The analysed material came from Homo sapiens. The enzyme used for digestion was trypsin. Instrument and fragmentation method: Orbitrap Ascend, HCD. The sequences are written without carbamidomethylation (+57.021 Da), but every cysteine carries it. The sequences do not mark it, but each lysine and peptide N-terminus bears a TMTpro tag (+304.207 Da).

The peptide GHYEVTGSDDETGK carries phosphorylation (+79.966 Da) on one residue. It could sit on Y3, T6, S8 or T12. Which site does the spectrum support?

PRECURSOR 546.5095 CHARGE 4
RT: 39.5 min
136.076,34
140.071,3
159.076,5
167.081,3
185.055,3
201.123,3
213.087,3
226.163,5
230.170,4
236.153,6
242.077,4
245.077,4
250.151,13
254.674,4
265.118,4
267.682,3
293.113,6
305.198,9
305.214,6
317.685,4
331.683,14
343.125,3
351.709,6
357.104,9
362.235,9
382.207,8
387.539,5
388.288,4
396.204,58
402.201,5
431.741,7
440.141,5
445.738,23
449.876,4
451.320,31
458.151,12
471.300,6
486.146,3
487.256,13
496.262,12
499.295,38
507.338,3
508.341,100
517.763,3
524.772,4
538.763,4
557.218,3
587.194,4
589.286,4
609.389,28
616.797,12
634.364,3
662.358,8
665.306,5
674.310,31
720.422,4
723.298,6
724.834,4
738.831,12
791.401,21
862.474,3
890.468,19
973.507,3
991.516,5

Fits S8, not T6: b6^2+ at 496.262, b7^2+ at 524.772 and b6 at 991.516. y3^2+ at 305.198, y3 at 609.389 and b10^2+ at 723.298 can be matched with the modification on S8, but not with it on T12. S8 fits b4^2+ at 396.204, b5^2+ at 445.738 and b4 at 791.401; the alternative, Y3, fails to. The modification sits at S8, so the peptide is GHYEVTGS[Phospho]DDETGK.

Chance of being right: 98%
Peak labels: y1 at 451.320; y1^2+ at 226.163; y2 at 508.341; y2^2+ at 254.674; y3 at 609.389; y3^2+ at 305.198; b1 at 362.235; b2 at 499.295; b2^2+ at 250.151; b3 at 662.358; b3^2+ at 331.683; b4 at 791.401; b4^2+ at 396.204; b5 at 890.468; b5^2+ at 445.738; b6 at 991.516; b6^2+ at 496.262; b7^2+ at 524.772; b10^2+ at 723.298; y4-18 at 720.422; b6-18 at 973.507; b6-18^2+ at 487.256; b9-98^2+ at 616.797; b10-98^2+ at 674.310; b11-98^2+ at 738.831; a2 at 471.300; a3 at 634.364; a5 at 862.474; int TG at 159.076; int VT at 201.123; int DE at 245.077; int YE-28 at 265.118; int YE at 293.113; immonium Y at 136.076; tag ion at 305.214